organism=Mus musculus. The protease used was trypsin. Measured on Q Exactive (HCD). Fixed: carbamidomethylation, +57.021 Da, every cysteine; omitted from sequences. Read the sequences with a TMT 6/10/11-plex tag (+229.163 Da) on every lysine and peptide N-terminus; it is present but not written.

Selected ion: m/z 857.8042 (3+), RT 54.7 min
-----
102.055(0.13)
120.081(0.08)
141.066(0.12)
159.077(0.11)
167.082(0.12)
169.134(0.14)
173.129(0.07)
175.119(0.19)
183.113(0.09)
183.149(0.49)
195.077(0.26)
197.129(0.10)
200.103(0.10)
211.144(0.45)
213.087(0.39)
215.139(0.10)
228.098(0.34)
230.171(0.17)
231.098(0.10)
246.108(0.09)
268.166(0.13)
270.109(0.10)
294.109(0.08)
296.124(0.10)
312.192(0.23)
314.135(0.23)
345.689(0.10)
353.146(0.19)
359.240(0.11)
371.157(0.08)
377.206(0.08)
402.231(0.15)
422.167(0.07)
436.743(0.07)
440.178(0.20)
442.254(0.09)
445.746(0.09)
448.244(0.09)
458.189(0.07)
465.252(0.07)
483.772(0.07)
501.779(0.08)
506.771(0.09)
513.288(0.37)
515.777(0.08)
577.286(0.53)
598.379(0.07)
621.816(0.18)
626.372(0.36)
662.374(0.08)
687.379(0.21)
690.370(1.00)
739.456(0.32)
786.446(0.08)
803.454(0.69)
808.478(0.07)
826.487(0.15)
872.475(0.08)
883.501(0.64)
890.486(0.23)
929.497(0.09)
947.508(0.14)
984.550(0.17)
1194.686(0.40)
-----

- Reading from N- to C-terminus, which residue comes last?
  Arginine [R].

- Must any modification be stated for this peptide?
  Yes. Mods: oxidation on M1.

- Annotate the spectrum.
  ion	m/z
imm. E	102.06
internal GT-H2O	141.07
internal GT	159.08
internal VP-CO	169.13
y1+	175.12
internal PL-CO	183.15
internal VP	197.13
internal AQ	200.10
internal PL	211.14
internal TE-H2O	213.09
internal LT	215.14
internal SGT-H2O	228.10
intact tag	230.17
internal TE	231.10
internal SGT	246.11
internal PVA	268.17
internal PLT	312.19
y3+	359.24
b1+	377.21
y8++	442.25
b2+	448.24
y9-H2O++	483.77
b3-CH4SO+	513.29
b3+	577.29
b4-CH4SO+	626.37
a4+	662.37
y6+	687.38
b4+	690.37
b5-CH4SO+	739.46
y7+	786.45
b5+	803.45
b6-CH4SO+	826.49
b6-H2O+	872.48
y8+	883.50
b6+	890.49
b7-H2O+	929.50
b7+	947.51
y9+	984.55
y11+	1194.69

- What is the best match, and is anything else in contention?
  - M[Oxidation]AEILSGTETVPLTPVAQEALR [0.99]

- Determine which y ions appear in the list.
  y1, y3, y6, y7, y8, y9 and y11.